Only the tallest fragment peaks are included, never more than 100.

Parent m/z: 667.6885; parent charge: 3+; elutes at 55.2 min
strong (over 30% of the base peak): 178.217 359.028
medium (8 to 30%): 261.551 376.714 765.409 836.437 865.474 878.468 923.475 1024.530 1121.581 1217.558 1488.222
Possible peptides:
  LHILASGADVTSANAK[GG]YR (strong, 90%)
Calculated mass: 2000.0439 Da; Precursor error: -0.1 ppm; Cleavages seen: 5 of 17; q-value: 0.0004; Source protein: Bromodomain adjacent to zinc finger domain protein 1A (BAZ1A, Q9NRL2); Location: 555-572; Precursor neutral mass: 2000.044 Da
Annotation: 765.409: y5+ | 836.437: y6+ | 878.468: b9+ | 923.475: y7+ | 1024.530: y8+

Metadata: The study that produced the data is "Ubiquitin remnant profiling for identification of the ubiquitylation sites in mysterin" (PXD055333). Species of origin: Homo sapiens. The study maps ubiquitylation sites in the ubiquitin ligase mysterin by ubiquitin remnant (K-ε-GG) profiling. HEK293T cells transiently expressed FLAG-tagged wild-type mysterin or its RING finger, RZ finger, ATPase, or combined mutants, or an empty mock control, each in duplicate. The sample: strain: HEK293T; material: cells; genotype: mysterin wild type overexpression; extract: K-ε-GG ubiquitin remnant peptide enrichment. Proteins were proteolysed with trypsin. Peptides were fragmented with HCD and the spectra were recorded on Orbitrap Fusion Lumos.